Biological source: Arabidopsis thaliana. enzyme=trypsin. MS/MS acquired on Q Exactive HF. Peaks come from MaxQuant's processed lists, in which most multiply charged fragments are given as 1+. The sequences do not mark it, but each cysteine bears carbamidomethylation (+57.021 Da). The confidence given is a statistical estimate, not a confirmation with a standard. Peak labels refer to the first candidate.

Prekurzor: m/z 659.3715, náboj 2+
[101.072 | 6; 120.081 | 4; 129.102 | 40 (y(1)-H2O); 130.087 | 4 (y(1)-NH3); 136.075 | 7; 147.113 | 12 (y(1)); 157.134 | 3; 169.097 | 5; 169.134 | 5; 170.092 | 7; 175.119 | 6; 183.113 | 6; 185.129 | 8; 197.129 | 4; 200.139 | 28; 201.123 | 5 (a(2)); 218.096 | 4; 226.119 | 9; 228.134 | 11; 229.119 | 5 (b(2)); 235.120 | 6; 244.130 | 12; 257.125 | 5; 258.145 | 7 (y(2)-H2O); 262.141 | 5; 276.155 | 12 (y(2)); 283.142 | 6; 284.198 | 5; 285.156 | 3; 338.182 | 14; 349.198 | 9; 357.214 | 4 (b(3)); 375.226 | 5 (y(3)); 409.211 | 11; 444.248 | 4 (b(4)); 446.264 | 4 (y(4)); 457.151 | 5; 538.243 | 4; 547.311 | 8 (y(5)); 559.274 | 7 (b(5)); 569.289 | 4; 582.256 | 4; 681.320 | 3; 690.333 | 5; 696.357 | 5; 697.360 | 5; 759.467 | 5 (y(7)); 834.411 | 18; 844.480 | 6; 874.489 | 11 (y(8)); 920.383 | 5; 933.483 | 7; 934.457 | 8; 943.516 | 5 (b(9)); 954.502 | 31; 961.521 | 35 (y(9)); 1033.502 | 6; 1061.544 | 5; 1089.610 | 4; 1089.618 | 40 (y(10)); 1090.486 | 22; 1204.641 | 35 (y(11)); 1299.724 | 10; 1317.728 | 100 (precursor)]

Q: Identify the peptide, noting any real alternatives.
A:
1. IDKSDVLTAVEK (confidence 99%)

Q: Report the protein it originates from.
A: Cycloartenol-C-24-methyltransferase (SMT1, Q9LM02), residues 11 to 22 (shared; other genes: 3).